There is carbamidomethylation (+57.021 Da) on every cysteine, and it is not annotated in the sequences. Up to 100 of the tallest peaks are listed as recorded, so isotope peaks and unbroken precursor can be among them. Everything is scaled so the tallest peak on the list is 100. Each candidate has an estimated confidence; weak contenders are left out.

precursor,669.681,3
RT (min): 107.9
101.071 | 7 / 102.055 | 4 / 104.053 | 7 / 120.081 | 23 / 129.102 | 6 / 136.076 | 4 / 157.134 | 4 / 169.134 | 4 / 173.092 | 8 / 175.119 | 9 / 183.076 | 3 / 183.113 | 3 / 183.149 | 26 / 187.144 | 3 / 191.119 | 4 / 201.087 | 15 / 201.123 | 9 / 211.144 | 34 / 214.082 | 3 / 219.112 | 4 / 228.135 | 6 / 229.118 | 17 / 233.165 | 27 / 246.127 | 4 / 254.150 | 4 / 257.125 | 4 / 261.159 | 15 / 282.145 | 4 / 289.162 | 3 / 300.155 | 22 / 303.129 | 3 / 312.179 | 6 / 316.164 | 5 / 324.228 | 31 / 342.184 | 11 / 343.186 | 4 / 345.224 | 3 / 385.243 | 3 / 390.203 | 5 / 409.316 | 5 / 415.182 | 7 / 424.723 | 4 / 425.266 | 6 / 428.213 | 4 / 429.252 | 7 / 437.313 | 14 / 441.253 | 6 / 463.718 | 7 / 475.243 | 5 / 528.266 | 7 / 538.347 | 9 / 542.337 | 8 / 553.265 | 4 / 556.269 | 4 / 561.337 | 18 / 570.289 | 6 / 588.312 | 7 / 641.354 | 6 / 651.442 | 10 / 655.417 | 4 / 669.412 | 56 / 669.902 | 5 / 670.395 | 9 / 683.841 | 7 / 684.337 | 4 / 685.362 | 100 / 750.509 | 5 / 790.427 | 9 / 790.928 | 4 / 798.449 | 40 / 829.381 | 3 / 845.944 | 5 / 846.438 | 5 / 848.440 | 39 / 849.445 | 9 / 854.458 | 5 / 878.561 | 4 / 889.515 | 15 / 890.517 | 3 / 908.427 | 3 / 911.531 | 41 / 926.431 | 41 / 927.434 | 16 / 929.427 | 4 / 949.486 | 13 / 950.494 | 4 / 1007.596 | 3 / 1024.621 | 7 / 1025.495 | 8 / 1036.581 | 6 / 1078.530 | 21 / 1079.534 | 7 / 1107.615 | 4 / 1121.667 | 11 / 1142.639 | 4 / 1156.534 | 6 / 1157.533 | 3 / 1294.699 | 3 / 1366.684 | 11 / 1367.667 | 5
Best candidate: LDALDIPLMVPNNTESHK
Estimated probability: 0.99
Mods: none; Molecular formula: C87H143N23O29S; Calculated mass: 2006.0143 Da; Backbone bonds with an ion: 8 of 17; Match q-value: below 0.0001; Neutral mass: 2006.021 Da; Order taken from the database: L1-D2, L4-D5, P7-L8, N12-K18
Peak identities:
ion	m/z
imm(E)	102.06
imm(M)	104.05
y(1)-H2O	129.10
a(2)	201.12
b(2)	229.12
b(3)-H2O	282.15
b(3)	300.16
y(8)++	463.72
b(5)	528.27
b(6)	641.35
y(12)++	683.84
y(12)++ iso1	684.34
y(7)	829.38
y(8)-H2O	908.43
y(8)	926.43
y(8) iso1	927.43
y(9)	1025.50
y(10)	1156.53
y(10) iso1	1157.53
y(12)	1366.68
Apparently also in the isolation window: FAPIILPGADVAR (2+, m/z 670.39): y(1) 175.12, b(2) 219.11, b(3) 316.16, y(3) 345.22, b(4) 429.25, y(6) 588.31, b(6) 655.42, y(7) 685.36, y(8) 798.45, y(9) 911.53, y(11) 1121.67

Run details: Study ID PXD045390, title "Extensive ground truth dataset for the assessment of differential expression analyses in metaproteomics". The peptides result from digestion with trypsin. These are HCD spectra acquired on Orbitrap Exploris 480.